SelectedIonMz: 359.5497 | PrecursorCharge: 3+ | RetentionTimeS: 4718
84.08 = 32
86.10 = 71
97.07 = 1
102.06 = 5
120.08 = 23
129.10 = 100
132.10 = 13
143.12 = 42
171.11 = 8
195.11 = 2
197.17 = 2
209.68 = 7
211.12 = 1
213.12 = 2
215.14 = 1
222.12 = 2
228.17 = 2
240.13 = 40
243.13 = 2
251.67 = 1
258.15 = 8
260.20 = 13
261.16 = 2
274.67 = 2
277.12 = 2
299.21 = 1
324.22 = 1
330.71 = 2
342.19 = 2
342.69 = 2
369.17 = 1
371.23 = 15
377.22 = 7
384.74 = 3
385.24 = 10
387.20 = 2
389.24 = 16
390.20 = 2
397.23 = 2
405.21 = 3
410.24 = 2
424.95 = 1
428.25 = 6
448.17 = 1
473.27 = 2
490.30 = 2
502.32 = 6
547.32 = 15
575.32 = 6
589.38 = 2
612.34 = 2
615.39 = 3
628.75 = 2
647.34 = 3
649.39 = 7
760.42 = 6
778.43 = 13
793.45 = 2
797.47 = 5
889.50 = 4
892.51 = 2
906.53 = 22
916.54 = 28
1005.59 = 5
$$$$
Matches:
- AVKEFLEKL	0.99
Chemical formula: C51H85N11O14 | Calculated mass: 1075.6277 Da | Mass error: -0.4 ppm | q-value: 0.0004 | Source protein: Acyl-protein thioesterase 2 (LYPLA2, O95372) | Location: 219-227 | Protein's organism: Homo sapiens | Neutral mass: 1075.627 Da | Order not shown by the fragments: none
Peaks accounted for:
| m/z | ion |
|---|---|
| 132.10 | y1 +L |
| 260.20 | y2 +K |
| 389.24 | y3 +E |
| 502.32 | y4 +L |
| 251.67 | y4++ |
| 649.39 | y5 +F |
| 778.43 | y6 +E |
| 906.53 | y7 +K |
| 1005.59 | y8 +V |
| 171.11 | b2 +AV |
| 299.21 | b3 +K |
| 428.25 | b4 +E |
| 575.32 | b5 +F |
| 473.27 | b8++ +LEK |
| 371.23 | y3-H2O |
| 760.42 | y6-H2O |
| 889.50 | y7-NH3 |
| 410.24 | b4-H2O |
| 143.12 | a2 |
| 547.32 | a5 |
| 215.14 | int. LE-CO |
| 228.17 | int. VK |
| 240.13 | int. KE-H2O |
| 243.13 | int. LE |
| 258.15 | int. KE |
| 261.16 | int. FL |
| 277.12 | int. EF |
| 387.20 | int. KEF-H2O |
| 390.20 | int. EFL |
| 405.21 | int. KEF |
| 84.08 | K-NH3 immonium |
| 86.10 | L/I immonium |
| 102.06 | E immonium |
| 120.08 | F immonium |

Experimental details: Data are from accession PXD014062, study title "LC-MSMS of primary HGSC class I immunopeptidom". Sample source (organism): Homo sapiens. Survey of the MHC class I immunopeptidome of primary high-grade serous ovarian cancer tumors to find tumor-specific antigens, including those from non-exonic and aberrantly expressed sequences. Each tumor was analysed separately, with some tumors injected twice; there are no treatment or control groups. Experimental condition: material: ovarian tumor tissue; clinical group: high-grade serous ovarian carcinoma; extract: MHC class I immunoprecipitated peptides (W6/32). Measurement was carried out with no protease digestion. Tandem mass spectra were obtained on Q Exactive HF.